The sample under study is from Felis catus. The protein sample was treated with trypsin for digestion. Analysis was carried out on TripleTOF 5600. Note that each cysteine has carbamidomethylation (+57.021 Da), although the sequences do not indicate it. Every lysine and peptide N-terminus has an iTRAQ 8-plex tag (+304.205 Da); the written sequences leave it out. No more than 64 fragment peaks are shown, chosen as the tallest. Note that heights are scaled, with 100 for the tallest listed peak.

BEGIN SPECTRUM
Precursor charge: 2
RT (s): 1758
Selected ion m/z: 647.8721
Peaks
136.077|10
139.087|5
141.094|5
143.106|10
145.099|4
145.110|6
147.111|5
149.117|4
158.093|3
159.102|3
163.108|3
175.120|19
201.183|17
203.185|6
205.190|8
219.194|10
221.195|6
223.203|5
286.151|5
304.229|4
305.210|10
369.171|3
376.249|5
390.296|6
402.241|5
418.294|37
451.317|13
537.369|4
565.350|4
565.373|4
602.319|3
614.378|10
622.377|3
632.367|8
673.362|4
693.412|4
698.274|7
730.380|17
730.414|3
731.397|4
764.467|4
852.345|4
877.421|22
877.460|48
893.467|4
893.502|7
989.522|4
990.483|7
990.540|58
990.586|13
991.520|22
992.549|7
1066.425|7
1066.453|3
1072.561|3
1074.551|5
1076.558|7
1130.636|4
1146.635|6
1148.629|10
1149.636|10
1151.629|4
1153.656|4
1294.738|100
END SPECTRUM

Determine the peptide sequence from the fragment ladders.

From precursor m/z 647.8721 and charge 2+, the neutral mass comes to 1293.730 Da.

y series | from C-terminus | start H2O + H+ (19.018):
y1 175.120: +156.102 = R
y3 402.241: +227.121 = tentatively A + R, or L/I + N, or Q + V, order unknown
y5 602.319: +200.078 = tentatively A + E, order unknown
y6 673.362: +71.043 = A
y7 730.380: +57.018 = G
y8 877.460: +147.080 = F
The whole peptide (MH+) lies 417.28 above the last y ion, matching L/I with the terminal +304.21

b ions read from the N-terminal end; the starting point is a proton (1.007):
b1 418.294: +417.287 = L/I with the terminal +304.21
b2 565.373: +147.079 = F
b3 622.377: +57.004 = G
b4 693.412: +71.035 = A
b5 764.467: +71.055 = A
b6 893.502: +129.035 = E
Spacing between the final b ion and MH+ minus water: 383.22 = an open gap

The steps fix LFGAAE[227.121 Da]R, where a mass stands for residues that they leave open. Any L could be I.

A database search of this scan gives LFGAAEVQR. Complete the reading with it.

- VQ: calculated 227.127, observed 227.121
The whole peptide comes to 1293.735 Da, against 1293.730 measured.

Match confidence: secure
What each peak is:
y1: 175.120
y3: 402.241
y5: 602.319
y6: 673.362
y7: 730.380
y8: 877.460
b1: 418.294
b2: 565.373
b3: 622.377
b4: 693.412
b5: 764.467
b6: 893.502
y1-NH3: 158.093
y2-NH3: 286.151
a1: 390.296
a2: 537.369
precursor: 1294.738
whole tag: 305.210